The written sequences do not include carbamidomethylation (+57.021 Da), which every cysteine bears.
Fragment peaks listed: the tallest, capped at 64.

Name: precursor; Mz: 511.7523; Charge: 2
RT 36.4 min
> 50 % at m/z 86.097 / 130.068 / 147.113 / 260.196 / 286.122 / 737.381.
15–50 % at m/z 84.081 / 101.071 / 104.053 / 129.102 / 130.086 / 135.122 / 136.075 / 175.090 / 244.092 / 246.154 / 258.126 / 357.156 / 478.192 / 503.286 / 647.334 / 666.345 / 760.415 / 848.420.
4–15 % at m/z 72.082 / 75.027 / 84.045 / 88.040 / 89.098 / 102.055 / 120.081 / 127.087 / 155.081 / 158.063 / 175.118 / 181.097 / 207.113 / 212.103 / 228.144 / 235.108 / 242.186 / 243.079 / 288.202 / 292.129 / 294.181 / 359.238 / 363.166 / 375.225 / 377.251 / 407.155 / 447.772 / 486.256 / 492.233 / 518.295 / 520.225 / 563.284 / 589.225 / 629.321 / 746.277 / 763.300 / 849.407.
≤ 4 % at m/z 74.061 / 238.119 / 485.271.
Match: [+26.0157]-MQAYQDIK (confidence 90%)
Modifications: an acetaldehyde adduct on the N-terminus
Intensity explained: 71%
Cleavages seen: 7 of 7
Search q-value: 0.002
From protein: Neuronal membrane glycoprotein M6-b (Gpm6b, P35803)
Residues: 299-306
Taxon: Mus musculus
Fragment annotation: 84.05 imm(Q-17); 84.08 imm(K-17); 86.10 imm(L/I); 88.04 imm(D); 101.07 imm(Q); 104.05 imm(M); 129.10 y1-18; 130.07 a1; 130.09 y1-17; 136.08 imm(Y); 147.11 y1; 158.06 b1; 207.11 int(AY-28); 235.11 int(AY); 242.19 y2-18; 244.09 int(QD); 258.13 a2; 260.20 y2; 286.12 b2; 292.13 int(YQ); 357.16 b3; 363.17 int(QAY); 375.23 y3; 407.16 int(YQD); 478.19 int(AYQD); 485.27 y4-18; 486.26 y4-17; 503.29 y4; 520.23 b4; 666.35 y5; 737.38 y6; 746.28 b6-17; 763.30 b6; 848.42 y7-17

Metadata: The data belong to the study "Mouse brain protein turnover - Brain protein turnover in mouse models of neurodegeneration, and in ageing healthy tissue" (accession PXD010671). The sample originates from Mus musculus. Sample details: medium: heavy lysine (13C6-lysine) diet. The proteins underwent trypsin digestion. MS instrument: Q Exactive | fragmentation: HCD.